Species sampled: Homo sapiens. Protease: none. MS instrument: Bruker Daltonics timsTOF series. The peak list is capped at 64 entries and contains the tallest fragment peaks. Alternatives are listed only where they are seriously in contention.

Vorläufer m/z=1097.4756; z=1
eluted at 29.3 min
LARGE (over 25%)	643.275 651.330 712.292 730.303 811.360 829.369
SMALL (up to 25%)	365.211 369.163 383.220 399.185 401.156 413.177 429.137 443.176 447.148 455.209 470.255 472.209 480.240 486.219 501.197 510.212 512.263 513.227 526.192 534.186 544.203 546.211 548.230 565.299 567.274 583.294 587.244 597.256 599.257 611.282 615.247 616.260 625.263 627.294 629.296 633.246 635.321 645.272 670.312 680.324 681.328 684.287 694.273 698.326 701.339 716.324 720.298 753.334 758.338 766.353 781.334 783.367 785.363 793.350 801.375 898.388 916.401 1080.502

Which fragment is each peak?
y(4) = 455.209, y(6) +PV = 651.330, y(7) +D = 766.353, b(4) = 447.148, b(5) +P = 544.203, b(6) +V = 643.275, b(7) +S = 730.303, b(8) +V = 829.369, b(9) +S = 916.401, b(5)-H2O = 526.192, b(6)-H2O = 625.263, b(7)-H2O = 712.292, b(8)-H2O = 811.360, b(9)-H2O = 898.388, a(8) = 801.375, int(PVSV) = 383.220, int(DPVS) = 399.185, int(PVSVS) = 470.255

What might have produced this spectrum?
EAMDPVSVSY - firm, 99%

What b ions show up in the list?
b4, b5, b6, b7, b8 and b9.

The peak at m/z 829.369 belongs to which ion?
The peak at m/z 829.369 is assigned to b(8), which represents the first 8 residues (EAMDPVSV), charge 1+.